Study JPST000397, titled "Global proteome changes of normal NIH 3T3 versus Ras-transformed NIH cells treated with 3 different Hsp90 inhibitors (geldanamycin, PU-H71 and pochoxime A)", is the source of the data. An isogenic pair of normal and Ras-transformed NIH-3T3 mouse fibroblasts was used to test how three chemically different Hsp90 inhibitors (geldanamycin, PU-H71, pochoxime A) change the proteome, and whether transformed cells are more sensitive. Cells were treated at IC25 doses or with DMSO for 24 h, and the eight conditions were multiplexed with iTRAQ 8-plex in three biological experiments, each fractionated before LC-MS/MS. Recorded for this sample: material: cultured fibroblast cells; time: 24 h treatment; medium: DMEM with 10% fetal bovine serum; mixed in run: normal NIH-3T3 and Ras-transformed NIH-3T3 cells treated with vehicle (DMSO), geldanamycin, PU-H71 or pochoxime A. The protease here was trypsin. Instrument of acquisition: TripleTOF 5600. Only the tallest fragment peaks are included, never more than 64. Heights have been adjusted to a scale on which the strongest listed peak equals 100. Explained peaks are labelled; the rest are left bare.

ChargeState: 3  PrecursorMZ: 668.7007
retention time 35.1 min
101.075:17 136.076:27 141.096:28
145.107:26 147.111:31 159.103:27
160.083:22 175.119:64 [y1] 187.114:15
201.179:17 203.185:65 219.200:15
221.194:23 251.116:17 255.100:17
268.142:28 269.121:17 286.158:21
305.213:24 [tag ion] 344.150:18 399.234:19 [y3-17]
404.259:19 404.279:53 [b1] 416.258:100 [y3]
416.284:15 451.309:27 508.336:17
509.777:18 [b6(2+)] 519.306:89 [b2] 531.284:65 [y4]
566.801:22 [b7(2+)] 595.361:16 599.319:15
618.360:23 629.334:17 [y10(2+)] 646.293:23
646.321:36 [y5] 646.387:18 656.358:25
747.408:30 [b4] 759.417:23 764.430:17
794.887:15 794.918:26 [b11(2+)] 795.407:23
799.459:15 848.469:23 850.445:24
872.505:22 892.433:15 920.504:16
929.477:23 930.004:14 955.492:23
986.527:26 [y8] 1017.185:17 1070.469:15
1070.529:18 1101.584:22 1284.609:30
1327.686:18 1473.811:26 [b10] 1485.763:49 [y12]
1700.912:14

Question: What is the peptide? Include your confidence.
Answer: [+304.2054]-VDVERDNLIDDLQR
Conf.: good, 90%
Other candidates: none in contention

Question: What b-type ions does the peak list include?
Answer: b1, b2, b4, b6, b7, b10 and b11.

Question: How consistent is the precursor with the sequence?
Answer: Error +10.6 ppm vs. calculated m/z 668.6936.